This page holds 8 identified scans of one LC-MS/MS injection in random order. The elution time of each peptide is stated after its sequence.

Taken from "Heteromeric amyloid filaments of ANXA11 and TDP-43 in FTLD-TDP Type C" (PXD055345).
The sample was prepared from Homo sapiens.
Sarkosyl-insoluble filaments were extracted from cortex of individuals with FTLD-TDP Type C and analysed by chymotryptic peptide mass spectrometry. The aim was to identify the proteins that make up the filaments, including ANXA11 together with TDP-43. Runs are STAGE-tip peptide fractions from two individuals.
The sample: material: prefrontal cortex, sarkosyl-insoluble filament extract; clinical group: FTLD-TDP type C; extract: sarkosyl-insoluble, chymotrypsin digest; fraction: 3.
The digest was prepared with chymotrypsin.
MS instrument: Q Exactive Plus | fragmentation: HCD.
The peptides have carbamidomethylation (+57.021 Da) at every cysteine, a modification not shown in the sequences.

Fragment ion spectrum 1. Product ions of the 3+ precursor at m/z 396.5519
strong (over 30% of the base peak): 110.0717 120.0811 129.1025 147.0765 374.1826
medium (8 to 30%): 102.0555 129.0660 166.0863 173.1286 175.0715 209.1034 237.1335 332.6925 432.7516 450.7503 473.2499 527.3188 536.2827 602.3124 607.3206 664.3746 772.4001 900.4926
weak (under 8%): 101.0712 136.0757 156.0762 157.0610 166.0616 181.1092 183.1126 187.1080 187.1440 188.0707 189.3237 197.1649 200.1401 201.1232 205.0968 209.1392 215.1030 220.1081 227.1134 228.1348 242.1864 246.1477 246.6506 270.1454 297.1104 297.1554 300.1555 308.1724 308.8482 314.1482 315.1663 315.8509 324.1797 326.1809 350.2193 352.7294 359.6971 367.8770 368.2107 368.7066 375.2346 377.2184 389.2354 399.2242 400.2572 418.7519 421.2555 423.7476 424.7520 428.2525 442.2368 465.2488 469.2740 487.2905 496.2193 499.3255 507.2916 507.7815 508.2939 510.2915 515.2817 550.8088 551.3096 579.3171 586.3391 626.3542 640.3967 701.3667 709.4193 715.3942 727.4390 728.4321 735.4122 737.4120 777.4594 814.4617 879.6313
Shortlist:
* SSIKADIVHAF | 99%
Explained peaks:
110.0717: immonium H
120.0811: immonium F
147.0765: a2
157.0610: b2-H2O
166.0863: y1
173.1286: SI-CO internal
175.0715: b2
181.1092: HA-CO internal
183.1126: SI-H2O internal
200.1401: KA internal
201.1232: SI internal
209.1034: HA internal
237.1335: y4++
242.1864: IK internal
270.1454: b3-H2O
300.1555: ADI internal
308.1724: VHA internal
315.1663: KAD internal
350.2193: IVH internal
374.1826: y3
399.2242: b4-NH3
400.2572: SIKA internal
421.2555: IVHA internal
428.2525: IKAD internal
442.2368: y8-NH3++
450.7503: y8++
465.2488: DIVH internal
469.2740: b5-H2O
473.2499: y4
487.2905: b5
507.2916: y9++
550.8088: y10++
551.3096: y10++ M+1
586.3391: y5
602.3124: b6
701.3667: y6
715.3942: b7
772.4001: y7
814.4617: b8
900.4926: y8
tR = 69.2 min

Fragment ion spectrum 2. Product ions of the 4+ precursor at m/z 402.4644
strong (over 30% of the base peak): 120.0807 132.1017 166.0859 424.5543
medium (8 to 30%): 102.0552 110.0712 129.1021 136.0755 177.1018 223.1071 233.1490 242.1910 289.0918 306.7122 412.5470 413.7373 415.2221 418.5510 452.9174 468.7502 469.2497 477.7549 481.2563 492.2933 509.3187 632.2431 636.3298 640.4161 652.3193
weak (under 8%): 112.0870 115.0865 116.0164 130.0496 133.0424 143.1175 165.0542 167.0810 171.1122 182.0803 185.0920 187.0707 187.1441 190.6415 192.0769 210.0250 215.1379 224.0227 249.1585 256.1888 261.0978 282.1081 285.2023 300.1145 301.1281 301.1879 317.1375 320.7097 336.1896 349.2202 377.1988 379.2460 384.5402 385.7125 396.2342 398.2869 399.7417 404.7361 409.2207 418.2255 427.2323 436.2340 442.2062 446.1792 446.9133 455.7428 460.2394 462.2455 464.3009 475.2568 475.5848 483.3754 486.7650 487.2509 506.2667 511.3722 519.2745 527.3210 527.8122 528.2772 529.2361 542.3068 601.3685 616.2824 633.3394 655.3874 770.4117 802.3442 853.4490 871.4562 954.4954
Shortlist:
* RKLLEGEECRIGF | 99%
Explained peaks:
102.0552: immonium E
112.0870: immonium R-NH3
120.0807: immonium F
133.0424: immonium C(cam)
166.0859: y1
190.6415: b3-H2O++
223.1071: y2
233.1490: b6+++
256.1888: b4++
285.2023: b2
320.7097: b5++
336.1896: y3
349.2202: b6++
398.2869: b3
404.7361: b7-H2O++
413.7373: b7++
424.5543: b10+++
446.1792: ECR internal
462.2455: b11+++
481.2563: b12+++
483.3754: a4
492.2933: y4
511.3722: b4
636.3298: b10++
640.4161: b5
652.3193: y5
Likely also present: KIHYLDTTTL, charge 3, m/z 402.22; its peaks: y1 132.1017, b3 379.2460, b4 542.3068, b5 655.3874, b6 770.4117
tR = 59.8 min

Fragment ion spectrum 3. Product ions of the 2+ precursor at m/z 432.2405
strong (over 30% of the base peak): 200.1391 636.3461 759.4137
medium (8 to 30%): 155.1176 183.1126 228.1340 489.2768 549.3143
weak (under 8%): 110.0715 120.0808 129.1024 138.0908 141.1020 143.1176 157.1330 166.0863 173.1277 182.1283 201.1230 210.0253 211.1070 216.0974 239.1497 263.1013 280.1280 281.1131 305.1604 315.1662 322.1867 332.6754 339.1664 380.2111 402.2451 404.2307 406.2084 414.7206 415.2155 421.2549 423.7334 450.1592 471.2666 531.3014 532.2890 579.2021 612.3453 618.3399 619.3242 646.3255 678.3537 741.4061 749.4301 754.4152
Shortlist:
* NLSQVRF | 99%
Explained peaks:
120.0808: immonium F
166.0863: y1
173.1277: LS-CO internal
183.1126: LS-H2O internal
200.1391: a2
201.1230: LS internal
211.1070: b2-NH3
216.0974: SQ internal
228.1340: b2
305.1604: y2-NH3
315.1662: b3
322.1867: y2
404.2307: y3-NH3
421.2549: y3
471.2666: SQVR internal
531.3014: y4-H2O
532.2890: y4-NH3
549.3143: y4
618.3399: y5-H2O
619.3242: y5-NH3
636.3461: y5
749.4301: y6
tR = 56.8 min

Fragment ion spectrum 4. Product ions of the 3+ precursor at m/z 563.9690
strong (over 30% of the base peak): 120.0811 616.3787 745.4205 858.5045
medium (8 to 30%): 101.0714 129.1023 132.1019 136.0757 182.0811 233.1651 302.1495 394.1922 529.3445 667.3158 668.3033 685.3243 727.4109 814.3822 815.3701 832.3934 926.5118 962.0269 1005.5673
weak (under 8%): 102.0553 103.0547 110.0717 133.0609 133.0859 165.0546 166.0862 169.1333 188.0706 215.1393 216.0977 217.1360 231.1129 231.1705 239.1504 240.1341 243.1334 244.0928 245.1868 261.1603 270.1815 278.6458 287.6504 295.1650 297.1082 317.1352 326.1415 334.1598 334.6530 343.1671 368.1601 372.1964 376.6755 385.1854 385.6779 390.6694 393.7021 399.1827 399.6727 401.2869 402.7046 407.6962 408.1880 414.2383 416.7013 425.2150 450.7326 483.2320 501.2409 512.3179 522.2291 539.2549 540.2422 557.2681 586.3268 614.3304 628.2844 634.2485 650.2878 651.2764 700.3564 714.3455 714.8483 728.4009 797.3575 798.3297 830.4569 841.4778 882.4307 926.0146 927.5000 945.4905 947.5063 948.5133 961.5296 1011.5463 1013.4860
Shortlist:
* QKANDQFLESQRLL | 99%
Explained peaks:
101.0714: a1
102.0553: immonium E
120.0811: b2-H2O++
132.1019: y1
215.1393: LE-CO internal
216.0977: SQ internal
233.1651: FL-CO internal
239.1504: b2-H2O
240.1341: b2-NH3
243.1334: LE internal
244.0928: DQ internal
245.1868: y2
261.1603: FL internal
334.1598: b6-H2O++
334.6530: b6-NH3++
343.1671: b6++
372.1964: SQR internal
401.2869: y3
407.6962: b7-H2O++
408.1880: b7-NH3++
416.7013: b7++
425.2150: b4-NH3
501.2409: ESQR internal
512.3179: y4-NH3
529.3445: y4
539.2549: b5-H2O
540.2422: b5-NH3
557.2681: b5
616.3787: y5
667.3158: b6-H2O
668.3033: b6-NH3
685.3243: b6
714.8483: b12-NH3++
727.4109: y6-H2O
728.4009: y6-NH3
745.4205: y6
814.3822: b7-H2O
815.3701: b7-NH3
832.3934: b7
841.4778: y7-NH3
858.5045: y7
1005.5673: y8
tR = 73.1 min

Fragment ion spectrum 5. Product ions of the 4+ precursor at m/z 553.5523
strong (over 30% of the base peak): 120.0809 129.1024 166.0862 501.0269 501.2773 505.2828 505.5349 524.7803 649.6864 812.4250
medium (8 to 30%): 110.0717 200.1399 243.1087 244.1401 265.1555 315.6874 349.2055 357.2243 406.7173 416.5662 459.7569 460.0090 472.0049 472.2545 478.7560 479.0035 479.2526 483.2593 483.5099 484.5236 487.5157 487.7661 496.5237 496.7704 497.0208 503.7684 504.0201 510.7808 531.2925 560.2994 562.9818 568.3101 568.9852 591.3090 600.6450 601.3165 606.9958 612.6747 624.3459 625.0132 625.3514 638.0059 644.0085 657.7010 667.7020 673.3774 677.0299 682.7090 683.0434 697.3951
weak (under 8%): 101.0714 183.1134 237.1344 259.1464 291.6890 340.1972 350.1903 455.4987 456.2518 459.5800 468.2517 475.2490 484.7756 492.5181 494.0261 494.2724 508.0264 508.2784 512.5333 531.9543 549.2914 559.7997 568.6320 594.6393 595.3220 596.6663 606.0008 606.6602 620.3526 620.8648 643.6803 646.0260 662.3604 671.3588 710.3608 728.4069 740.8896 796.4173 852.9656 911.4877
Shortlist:
* SRLPKDDVHAKESKINQVF | 99%
Explained peaks:
101.0714: immonium Q
110.0717: immonium H
120.0809: immonium F
166.0862: y1
244.1401: b2
265.1555: y2
291.6890: b5++
340.1972: b3-NH3
349.2055: b6++
350.1903: b9+++
357.2243: b3
406.7173: b7++
416.5662: b11+++
456.2518: b8++
459.5800: b12+++
524.7803: b9++
531.2925: b14+++
549.2914: precursor-NH3++++
560.2994: b10++
568.9852: b15+++
606.9958: b16+++
624.3459: b11++
649.6864: b17+++
682.7090: b18+++
683.0434: b18+++ M+1
697.3951: b6
812.4250: b7
852.9656: b15++
911.4877: b8
tR = 43.1 min

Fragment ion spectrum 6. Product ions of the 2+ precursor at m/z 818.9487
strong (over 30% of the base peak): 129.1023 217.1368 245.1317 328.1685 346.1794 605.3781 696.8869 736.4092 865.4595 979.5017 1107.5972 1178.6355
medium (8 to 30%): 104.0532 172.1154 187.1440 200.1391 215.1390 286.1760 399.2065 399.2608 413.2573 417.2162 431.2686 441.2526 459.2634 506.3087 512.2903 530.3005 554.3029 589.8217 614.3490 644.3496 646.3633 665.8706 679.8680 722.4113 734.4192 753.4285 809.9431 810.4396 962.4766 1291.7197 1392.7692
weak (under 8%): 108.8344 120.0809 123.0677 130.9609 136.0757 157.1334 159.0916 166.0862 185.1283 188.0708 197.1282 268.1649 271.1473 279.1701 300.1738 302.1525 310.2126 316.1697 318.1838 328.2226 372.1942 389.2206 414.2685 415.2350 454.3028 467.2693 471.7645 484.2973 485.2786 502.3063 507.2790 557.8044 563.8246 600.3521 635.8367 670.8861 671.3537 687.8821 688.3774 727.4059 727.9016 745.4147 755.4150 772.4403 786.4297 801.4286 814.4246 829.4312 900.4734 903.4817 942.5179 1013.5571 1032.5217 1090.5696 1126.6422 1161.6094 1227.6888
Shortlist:
* MLTLAKNMEVRAIF | 99%
Explained peaks:
104.0532: immonium M
120.0809: immonium F
157.1334: LA-CO internal
166.0862: y1
185.1283: LA internal
187.1440: LT-CO internal
197.1282: LT-H2O internal
200.1391: AK internal
215.1390: LT internal
217.1368: a2
245.1317: b2
268.1649: TLA-H2O internal
279.1701: y2
286.1760: TLA internal
310.2126: LTL-H2O internal
318.1838: a3
328.1685: b3-H2O
328.2226: LTL internal
346.1794: b3
399.2608: LTLA internal
414.2685: TLAK internal
431.2686: a4
441.2526: b4-H2O
459.2634: b4
502.3063: a5
506.3087: y4
512.2903: b5-H2O
530.3005: b5
554.3029: y9++
589.8217: y10++
605.3781: y5
635.8367: b11-NH3++
644.3496: b11++
646.3633: y11++
671.3537: b12-NH3++
679.8680: b12++
687.8821: y12-H2O++
688.3774: y12-NH3++
696.8869: y12++
727.4059: b13-H2O++
727.9016: b13-NH3++
734.4192: y6
736.4092: b13++
753.4285: y13++
755.4150: b7-NH3
772.4403: b7
809.9431: precursor-H2O++
810.4396: precursor-NH3++
865.4595: y7
903.4817: b8
962.4766: y8-NH3
979.5017: y8
1032.5217: b9
1090.5696: y9-NH3
1107.5972: y9
1161.6094: y10-NH3
1178.6355: y10
1291.7197: y11
1392.7692: y12
tR = 93.7 min

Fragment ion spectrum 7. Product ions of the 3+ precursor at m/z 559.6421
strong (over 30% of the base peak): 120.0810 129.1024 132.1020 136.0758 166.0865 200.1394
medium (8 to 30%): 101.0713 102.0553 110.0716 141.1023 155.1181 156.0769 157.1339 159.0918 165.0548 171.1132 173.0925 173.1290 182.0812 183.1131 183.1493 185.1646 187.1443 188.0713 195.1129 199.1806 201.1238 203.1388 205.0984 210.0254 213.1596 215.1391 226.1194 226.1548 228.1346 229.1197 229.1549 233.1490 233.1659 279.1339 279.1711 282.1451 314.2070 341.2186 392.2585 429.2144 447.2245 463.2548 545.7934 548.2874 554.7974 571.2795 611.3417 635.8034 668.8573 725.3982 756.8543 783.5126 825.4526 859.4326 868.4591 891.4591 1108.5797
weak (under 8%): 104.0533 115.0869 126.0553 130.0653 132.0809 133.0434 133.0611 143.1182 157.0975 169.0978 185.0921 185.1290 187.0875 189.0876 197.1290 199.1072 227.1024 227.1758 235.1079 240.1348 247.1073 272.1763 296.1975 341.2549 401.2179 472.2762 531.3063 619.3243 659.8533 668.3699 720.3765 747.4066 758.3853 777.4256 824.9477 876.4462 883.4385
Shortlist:
* NLLDLPKYTEKETL | 99%
Explained peaks:
102.0553: immonium E
132.1020: y1
136.0758: immonium Y
200.1394: a2
215.1391: y2-H2O
228.1346: b2
233.1490: y2
341.2186: b3
472.2762: y4-H2O
545.7934: y9-H2O++
554.7974: y9++
611.3417: y10++
619.3243: y5
659.8533: y11-H2O++
668.8573: y11++
720.3765: y6
725.3982: y12++
747.4066: PKYTEK internal
883.4385: y7
1108.5797: y9
tR = 89.8 min

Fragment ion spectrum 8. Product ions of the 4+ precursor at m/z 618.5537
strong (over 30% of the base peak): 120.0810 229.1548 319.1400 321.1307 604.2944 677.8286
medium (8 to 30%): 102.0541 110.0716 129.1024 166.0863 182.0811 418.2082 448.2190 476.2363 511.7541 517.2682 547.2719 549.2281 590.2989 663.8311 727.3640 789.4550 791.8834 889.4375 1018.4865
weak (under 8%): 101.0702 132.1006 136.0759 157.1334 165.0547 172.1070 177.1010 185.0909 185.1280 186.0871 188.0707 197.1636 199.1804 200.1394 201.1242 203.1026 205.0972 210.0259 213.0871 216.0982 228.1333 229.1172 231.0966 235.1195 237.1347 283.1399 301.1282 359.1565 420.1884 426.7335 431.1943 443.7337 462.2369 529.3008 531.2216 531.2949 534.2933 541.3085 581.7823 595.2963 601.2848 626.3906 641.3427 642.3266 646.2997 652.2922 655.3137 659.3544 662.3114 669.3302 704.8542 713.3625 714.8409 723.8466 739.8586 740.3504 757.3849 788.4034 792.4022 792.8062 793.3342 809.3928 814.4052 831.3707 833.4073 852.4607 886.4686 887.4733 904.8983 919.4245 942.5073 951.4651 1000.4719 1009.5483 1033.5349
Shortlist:
* VRGIDSEGHAANFVETEQIVHY | 99%
Explained peaks:
101.0702: immonium Q
102.0541: immonium E
110.0716: immonium H
120.0810: b2-NH3++
136.0759: immonium Y
182.0811: y1
186.0871: AN internal
201.1242: ID-CO internal
203.1026: ET-CO internal
213.0871: ET-H2O internal
229.1172: ID internal
231.0966: ET internal
237.1347: VH internal
301.1282: y2-H2O
319.1400: y2
359.1565: TEQ internal
418.2082: y3
476.2363: b9++
511.7541: b10++
531.2949: y4
541.3085: b5
547.2719: b11++
604.2944: b12++
642.3266: y5-NH3
659.3544: y5
677.8286: b13++
727.3640: b14++
740.3504: b7-NH3
757.3849: b7
791.8834: b15++
814.4052: b8
833.4073: b16-H2O++
889.4375: y7
951.4651: b9
1000.4719: y8-H2O
1018.4865: y8
tR = 76.0 min